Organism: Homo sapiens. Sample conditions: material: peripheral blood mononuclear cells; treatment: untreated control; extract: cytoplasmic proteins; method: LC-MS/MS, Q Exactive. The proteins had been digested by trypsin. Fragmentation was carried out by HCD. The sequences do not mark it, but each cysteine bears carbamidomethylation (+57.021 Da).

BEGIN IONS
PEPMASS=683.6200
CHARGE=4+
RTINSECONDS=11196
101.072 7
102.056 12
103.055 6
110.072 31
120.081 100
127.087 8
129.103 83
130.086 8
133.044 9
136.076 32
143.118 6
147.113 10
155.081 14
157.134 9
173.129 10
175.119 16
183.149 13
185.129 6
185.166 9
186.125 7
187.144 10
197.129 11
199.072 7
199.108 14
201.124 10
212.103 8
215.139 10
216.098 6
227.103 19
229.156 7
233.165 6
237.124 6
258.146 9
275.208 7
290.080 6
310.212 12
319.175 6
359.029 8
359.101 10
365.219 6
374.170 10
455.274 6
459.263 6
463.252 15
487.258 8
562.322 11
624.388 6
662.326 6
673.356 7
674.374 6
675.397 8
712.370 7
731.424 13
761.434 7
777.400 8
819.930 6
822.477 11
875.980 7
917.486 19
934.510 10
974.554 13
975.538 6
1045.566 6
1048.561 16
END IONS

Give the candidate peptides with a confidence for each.
1) LANRLYGEKTYNFLPEFLVSTQK (very high)

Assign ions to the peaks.
immonium F 120.081 | y1-H2O 129.103 | immonium Y 136.076 | b8 917.486 | y9 1048.561 | y4 463.252 | b6 731.424 | immonium E 102.056 | y7 822.477 | y5 562.322 | internal PEF 374.170 | y1 147.113 | a2 157.134 | y2-NH3 258.146 | y1-NH3 130.086 | internal FLPE 487.258 | b13-NH3^2+ 777.400 | y6 675.397 | immonium Q 101.072 | b12^2+ 712.370 | internal PEFLVS 673.356 | b9 1045.566 | b4 455.274 | b2 185.129